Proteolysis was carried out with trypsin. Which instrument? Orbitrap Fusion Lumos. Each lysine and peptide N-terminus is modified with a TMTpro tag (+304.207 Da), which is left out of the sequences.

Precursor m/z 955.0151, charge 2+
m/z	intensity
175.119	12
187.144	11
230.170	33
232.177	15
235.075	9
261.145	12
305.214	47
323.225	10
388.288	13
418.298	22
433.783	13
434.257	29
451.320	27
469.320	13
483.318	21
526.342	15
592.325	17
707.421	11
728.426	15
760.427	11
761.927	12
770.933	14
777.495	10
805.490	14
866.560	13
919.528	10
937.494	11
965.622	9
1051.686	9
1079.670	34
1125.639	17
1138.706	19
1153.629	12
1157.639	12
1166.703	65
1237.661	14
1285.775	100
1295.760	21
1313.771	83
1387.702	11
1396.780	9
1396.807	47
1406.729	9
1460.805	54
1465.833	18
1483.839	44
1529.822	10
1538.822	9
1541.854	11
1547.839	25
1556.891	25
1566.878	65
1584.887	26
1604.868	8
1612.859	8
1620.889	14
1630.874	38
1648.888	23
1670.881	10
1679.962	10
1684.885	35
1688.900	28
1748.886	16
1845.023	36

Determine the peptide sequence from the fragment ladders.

A neutral mass of 1908.016 Da follows from the precursor at m/z 955.0151 with charge 2+.

For the b series, read from the N-terminus and start from a proton (1.007):
b1 434.257: +433.250 = E with the terminal +304.21
b2 866.560: +432.303 = K(+304.21)
b3 965.622: +99.062 = V
b4 1079.670: +114.048 = N
b5 1166.703: +87.033 = S
b6 1313.771: +147.068 = F
b7 1460.805: +147.034 = M(+15.99)
b8 1547.839: +87.034 = S
b9 1648.888: +101.049 = T
(MH+ - H2O) less the final b ion: 242.12 = a gap, perhaps E + L/I

So far the sequence reads EKVNSFM(ox)ST<242.12>, with masses in place of the unread parts.

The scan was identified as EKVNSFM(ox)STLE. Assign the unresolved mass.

The gap of 242.12 is LE, calculated 242.127.
Peptide mass: 1908.016 Da (calculated).

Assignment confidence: almost certain
What each peak is: 261.145 is y(2), 305.214 is intact tag, 434.257 is b(1), 866.560 is b(2), 965.622 is b(3), 1079.670 is b(4), 1138.706 is a(5), 1166.703 is b(5), 1285.775 is a(6), 1295.760 is b(6)-H2O, 1313.771 is b(6), 1396.807 is b(7)-CH4SO, 1460.805 is b(7), 1483.839 is b(8)-CH4SO, 1529.822 is b(8)-H2O, 1547.839 is b(8), 1584.887 is b(9)-CH4SO, 1620.889 is a(9), 1630.874 is b(9)-H2O, 1648.888 is b(9)